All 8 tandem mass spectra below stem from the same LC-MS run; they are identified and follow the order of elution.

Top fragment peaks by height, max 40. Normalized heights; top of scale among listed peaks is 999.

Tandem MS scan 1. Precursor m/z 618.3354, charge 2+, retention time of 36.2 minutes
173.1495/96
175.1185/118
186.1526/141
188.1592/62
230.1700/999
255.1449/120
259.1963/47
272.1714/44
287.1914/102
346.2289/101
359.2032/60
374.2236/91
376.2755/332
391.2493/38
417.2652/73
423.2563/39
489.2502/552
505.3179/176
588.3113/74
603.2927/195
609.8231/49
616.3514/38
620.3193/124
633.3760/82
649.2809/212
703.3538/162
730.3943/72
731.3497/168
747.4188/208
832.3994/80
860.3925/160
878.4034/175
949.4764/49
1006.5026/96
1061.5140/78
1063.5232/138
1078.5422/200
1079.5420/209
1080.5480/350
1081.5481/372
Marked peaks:
y1 +K[TMT6plex]: 376.2755
y2 +E: 505.3179
y3 +Q: 633.3760
y4 +N: 747.4188
y6 +SD: 949.4764
b1 +[TMT6plex]-G: 287.1914
b2 +S: 374.2236
b3 +D: 489.2502
b4 +N: 603.2927
b5 +Q: 731.3497
b6 +E: 860.3925
y3-NH3: 616.3514
y4-NH3: 730.3943
a1: 259.1963
a2: 346.2289
a5: 703.3538
a6: 832.3994
precursor-NH3^2: 609.8231
intact tag: 230.1700
Top candidate: [TMT6plex]-GSDNQEK[TMT6plex]
Certainty: firm, 99%
Not ruled out: nothing close
Mass error: +0.3 ppm
Intensity explained: 57%
From protein: DNA-directed RNA polymerase III subunit RPC6 (POLR3F, Q9H1D9)
Protein positions: 87-93

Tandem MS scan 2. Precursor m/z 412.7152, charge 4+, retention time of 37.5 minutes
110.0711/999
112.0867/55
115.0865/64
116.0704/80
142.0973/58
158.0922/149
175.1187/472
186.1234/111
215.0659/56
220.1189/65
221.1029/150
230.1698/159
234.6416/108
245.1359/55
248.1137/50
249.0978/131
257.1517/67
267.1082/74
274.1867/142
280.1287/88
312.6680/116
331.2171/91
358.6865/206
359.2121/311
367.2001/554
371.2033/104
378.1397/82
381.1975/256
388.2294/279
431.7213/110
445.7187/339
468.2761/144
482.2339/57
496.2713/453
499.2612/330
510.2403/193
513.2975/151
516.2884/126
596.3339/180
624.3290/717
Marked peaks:
y1 +R: 175.1187
y2 +V: 274.1867
y3 +N: 388.2294
y4 +Q: 516.2884
b1 +[TMT6plex]-E: 359.2121
b2 +H: 496.2713
b3 +Q: 624.3290
b3^2: 312.6680
b4^2 +H: 381.1975
b5^2 +E: 445.7187
b6^2 +E: 510.2403
y1-NH3: 158.0922
y3-NH3: 371.2033
y4-NH3: 499.2612
a1: 331.2171
a2: 468.2761
a3: 596.3339
HE-H2O internal: 249.0978
HE internal: 267.1082
imm(H): 110.0711
imm(R-NH3): 112.0867
intact tag: 230.1698
Top candidate: [TMT6plex]-EHQHEEIQNVR
Certainty: firm, 99%
Not ruled out: nothing close
Mass error: -0.7 ppm
Intensity explained: 73%
From protein: Atlastin-3 (ATL3, Q6DD88)
Protein positions: 240-250

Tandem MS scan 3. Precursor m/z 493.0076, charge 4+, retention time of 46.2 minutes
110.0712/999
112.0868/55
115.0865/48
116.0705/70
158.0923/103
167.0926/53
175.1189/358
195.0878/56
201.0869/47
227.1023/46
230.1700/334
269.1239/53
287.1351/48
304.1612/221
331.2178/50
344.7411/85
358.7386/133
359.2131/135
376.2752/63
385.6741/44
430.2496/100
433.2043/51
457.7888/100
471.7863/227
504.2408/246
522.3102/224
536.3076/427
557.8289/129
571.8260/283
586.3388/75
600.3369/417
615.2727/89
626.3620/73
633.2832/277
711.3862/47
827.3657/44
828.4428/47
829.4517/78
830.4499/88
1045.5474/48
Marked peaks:
y1 +R: 175.1189
y2 +E: 304.1612
y3 +E: 433.2043
y4 +A: 504.2408
y5 +E: 633.2832
y6^2 +H: 385.6741
y7 +G: 827.3657
b1 +[TMT6plex]-E: 359.2131
b2^2 +K[TMT6plex]: 358.7386
b4^2 +PE: 471.7863
b5^2 +E: 536.3076
b6^2 +A: 571.8260
b7^2 +G: 600.3369
y1-NH3: 158.0923
y2-NH3: 287.1351
y5-H2O: 615.2727
a1: 331.2178
GH-CO internal: 167.0926
GH internal: 195.0878
EA internal: 201.0869
PE internal: 227.1023
imm(H): 110.0712
imm(R-NH3): 112.0868
intact tag: 230.1700
Top candidate: [TMT6plex]-EK[TMT6plex]PEEAGHEAEER
Certainty: firm, 99%
Not ruled out: nothing close
Mass error: +3.0 ppm
Intensity explained: 78%
From protein: Midasin (MDN1, Q9NU22)
Protein positions: 4913-4925

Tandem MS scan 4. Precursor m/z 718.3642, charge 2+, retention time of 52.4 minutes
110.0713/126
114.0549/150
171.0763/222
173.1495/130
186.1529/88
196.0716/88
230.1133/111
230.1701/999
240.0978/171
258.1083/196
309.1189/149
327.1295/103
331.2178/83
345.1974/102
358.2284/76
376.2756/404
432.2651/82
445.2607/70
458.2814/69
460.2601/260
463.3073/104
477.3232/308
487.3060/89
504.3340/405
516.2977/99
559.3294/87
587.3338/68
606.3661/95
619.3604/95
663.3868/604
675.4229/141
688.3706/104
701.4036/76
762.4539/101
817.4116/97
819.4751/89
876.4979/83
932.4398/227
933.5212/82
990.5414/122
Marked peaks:
y1 +K[TMT6plex]: 376.2756
y2 +T: 477.3232
y3 +E: 606.3661
y4 +G: 663.3868
y5 +V: 762.4539
y6 +G: 819.4751
y7 +G: 876.4979
y8 +G: 933.5212
y9 +G: 990.5414
b1 +[Acetyl]-A: 114.0549
b2 +G: 171.0763
b3 +S: 258.1083
b3-H2O: 240.0978
b4-H2O: 327.1295
a3: 230.1133
intact tag: 230.1701
Top candidate: [Acetyl]-AGSSTGGGGVGETK[TMT6plex]
Certainty: firm, 99%
Not ruled out: nothing close
Mass error: -1.0 ppm
Intensity explained: 57%
From protein: Segment polarity protein dishevelled homolog DVL-2 (DVL2, O14641)
Protein positions: 2-15

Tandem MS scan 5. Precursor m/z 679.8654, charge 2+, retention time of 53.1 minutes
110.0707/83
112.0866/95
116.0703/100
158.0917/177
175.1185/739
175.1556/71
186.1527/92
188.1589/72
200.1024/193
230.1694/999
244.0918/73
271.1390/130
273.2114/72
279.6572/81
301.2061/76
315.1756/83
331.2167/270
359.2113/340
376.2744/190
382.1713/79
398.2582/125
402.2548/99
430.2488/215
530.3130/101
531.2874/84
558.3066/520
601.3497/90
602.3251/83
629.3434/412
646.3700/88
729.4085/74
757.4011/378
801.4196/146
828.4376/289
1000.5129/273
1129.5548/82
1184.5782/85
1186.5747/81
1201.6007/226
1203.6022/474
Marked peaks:
y1 +R: 175.1185
y4 +LQD: 531.2874
y5 +A: 602.3251
y7 +AQ: 801.4196
y9 +AQ: 1000.5129
b1 +[TMT6plex]-E: 359.2113
b2 +A: 430.2488
b3 +Q: 558.3066
b4 +A: 629.3434
b5 +Q: 757.4011
b6 +A: 828.4376
y1-NH3: 158.0917
a1: 331.2167
a2: 402.2548
a3: 530.3130
a4: 601.3497
a5: 729.4085
AQ internal: 200.1024
QD internal: 244.0918
AQA internal: 271.1390
imm(R-NH3): 112.0866
intact tag: 230.1694
Top candidate: [TMT6plex]-EAQAQALQDR
Certainty: firm, 99%
Not ruled out: nothing close
Mass error: +0.7 ppm
Intensity explained: 73%
From protein: Rootletin (CROCC, Q5TZA2)
Protein positions: 1676-1685

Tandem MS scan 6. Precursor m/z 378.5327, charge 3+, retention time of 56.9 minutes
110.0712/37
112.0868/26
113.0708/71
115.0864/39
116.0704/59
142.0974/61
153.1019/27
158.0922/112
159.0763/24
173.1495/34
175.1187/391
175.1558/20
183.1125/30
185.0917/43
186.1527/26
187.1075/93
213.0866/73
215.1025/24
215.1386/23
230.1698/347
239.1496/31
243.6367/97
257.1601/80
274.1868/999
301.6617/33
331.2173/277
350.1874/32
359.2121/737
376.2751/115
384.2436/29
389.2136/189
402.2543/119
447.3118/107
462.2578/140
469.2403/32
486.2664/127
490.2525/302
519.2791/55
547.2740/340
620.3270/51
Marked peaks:
y1 +R: 175.1187
y2 +V: 274.1868
y3 +D: 389.2136
y4 +P: 486.2664
y4^2: 243.6367
b1 +[TMT6plex]-E: 359.2121
b2 +M: 490.2525
b3 +G: 547.2740
y1-NH3: 158.0922
y2-NH3: 257.1601
y4-NH3: 469.2403
a1: 331.2173
a2: 462.2578
a3: 519.2791
GT internal: 159.0763
PD-CO internal: 185.0917
DV-CO internal: 187.1075
PD internal: 213.0866
DV internal: 215.1025
imm(R-NH3): 112.0868
intact tag: 230.1698
Top candidate: [TMT6plex]-EMGTPDVR
Certainty: firm, 99%
Not ruled out: nothing close
Mass error: +1.2 ppm
Intensity explained: 83%
From protein: Large ribosomal subunit protein eL31 (RPL31, P62899)
Protein positions: 56-63

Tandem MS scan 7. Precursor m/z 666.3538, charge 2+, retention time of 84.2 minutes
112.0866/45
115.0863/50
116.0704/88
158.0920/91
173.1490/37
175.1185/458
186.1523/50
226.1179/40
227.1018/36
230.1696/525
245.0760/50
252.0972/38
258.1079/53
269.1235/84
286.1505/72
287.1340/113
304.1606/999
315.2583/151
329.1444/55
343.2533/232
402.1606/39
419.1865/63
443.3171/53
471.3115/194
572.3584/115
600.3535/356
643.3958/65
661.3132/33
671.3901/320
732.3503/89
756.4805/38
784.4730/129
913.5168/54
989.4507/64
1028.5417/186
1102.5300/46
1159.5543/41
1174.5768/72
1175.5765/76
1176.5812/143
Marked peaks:
y1 +R: 175.1185
y2 +E: 304.1606
y3 +D: 419.1865
y5 +LE: 661.3132
y6 +A: 732.3503
y8 +QE: 989.4507
b1 +[TMT6plex]-L: 343.2533
b2 +Q: 471.3115
b3 +E: 600.3535
b4 +A: 671.3901
b5 +L: 784.4730
b6 +E: 913.5168
b7 +D: 1028.5417
y1-NH3: 158.0920
y2-H2O: 286.1505
y2-NH3: 287.1340
y3-NH3: 402.1606
a1: 315.2583
a2: 443.3171
a3: 572.3584
a4: 643.3958
a5: 756.4805
ED internal: 245.0760
QE internal: 258.1079
QEA internal: 329.1444
imm(R-NH3): 112.0866
intact tag: 230.1696
Top candidate: [TMT6plex]-LQEALEDER
Certainty: firm, 99%
Not ruled out: nothing close
Mass error: -0.1 ppm
Intensity explained: 85%
From protein: Switch-associated protein 70 (SWAP70, Q9UH65)
Protein positions: 429-437

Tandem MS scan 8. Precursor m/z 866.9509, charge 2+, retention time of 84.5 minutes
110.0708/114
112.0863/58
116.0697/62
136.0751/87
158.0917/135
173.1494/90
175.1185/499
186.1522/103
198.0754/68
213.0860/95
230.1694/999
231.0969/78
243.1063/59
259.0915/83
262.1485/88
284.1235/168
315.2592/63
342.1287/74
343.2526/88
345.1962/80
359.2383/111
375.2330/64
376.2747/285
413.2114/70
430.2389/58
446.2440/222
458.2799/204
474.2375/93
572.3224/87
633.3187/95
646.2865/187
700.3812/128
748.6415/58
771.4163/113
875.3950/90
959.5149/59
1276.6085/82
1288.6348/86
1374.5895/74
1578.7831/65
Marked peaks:
y1 +R: 175.1185
y2 +S: 262.1485
y3 +L: 375.2330
y5 +EE: 633.3187
b1 +[TMT6plex]-L: 343.2526
b2 +D: 458.2799
b3 +N: 572.3224
b4 +Q: 700.3812
b5 +A: 771.4163
y1-NH3: 158.0917
a1: 315.2592
NQAV internal: 413.2114
imm(R-NH3): 112.0863
intact tag: 230.1694
Top candidate: [TMT6plex]-LDNQAVTEEELSR
Certainty: firm, 99%
Not ruled out: nothing close
Mass error: +1.8 ppm
Intensity explained: 51%
From protein: Cilia- and flagella-associated protein 410 (CFAP410, O43822)
Protein positions: 121-133

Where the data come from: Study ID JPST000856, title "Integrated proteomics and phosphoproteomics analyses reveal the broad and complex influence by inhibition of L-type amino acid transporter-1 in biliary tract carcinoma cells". The sample was taken from Homo sapiens. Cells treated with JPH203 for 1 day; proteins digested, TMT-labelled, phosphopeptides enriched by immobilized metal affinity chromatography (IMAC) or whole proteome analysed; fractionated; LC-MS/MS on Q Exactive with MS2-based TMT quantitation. Enzyme: trypsin. Measured on Q Exactive.